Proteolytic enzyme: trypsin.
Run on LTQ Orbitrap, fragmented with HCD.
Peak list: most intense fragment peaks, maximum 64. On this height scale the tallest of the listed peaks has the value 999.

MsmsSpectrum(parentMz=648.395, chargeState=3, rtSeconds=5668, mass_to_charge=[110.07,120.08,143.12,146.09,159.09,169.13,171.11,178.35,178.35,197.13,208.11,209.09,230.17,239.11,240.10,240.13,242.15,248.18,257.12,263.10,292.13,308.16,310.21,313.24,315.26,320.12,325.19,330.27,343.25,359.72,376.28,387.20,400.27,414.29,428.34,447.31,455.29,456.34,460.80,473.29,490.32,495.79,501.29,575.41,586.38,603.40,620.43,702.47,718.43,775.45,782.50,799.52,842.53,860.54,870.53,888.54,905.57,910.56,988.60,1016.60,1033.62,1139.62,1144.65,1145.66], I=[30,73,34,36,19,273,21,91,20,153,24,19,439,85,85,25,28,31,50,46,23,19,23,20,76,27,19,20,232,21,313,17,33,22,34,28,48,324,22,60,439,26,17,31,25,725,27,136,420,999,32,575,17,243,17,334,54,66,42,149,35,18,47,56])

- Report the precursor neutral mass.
  The value is 1942.163 Da, the product of (m/z − 1.00728) and 3.

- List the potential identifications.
  1. [TMT6plex]-LLFDGLQQPVLNK[TMT6plex], probability 99%

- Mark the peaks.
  {"120.08": "imm F", "143.12": "int. GL-CO", "169.13": "int. PV-CO", "171.11": "int. GL", "197.13": "int. PV", "230.17": "intact tag", "242.15": "int. LQ", "257.12": "int. QQ", "263.10": "int. FD", "310.21": "int. PVL", "315.26": "a1", "320.12": "int. FDG", "325.19": "int. QPV", "343.25": "b1", "376.28": "y1", "400.27": "y5++", "428.34": "a2", "456.34": "b2", "473.29": "y2-NH3", "490.32": "y2", "575.41": "a3", "586.38": "y3-NH3", "603.40": "b3", "702.47": "y4", "718.43": "b4", "775.45": "b5", "782.50": "y5-NH3", "799.52": "y5", "860.54": "a6", "870.53": "b6-H2O", "888.54": "b6", "910.56": "y6-NH3", "988.60": "a7", "1016.60": "b7", "1144.65": "b8", "1145.66": "b8 isotope"}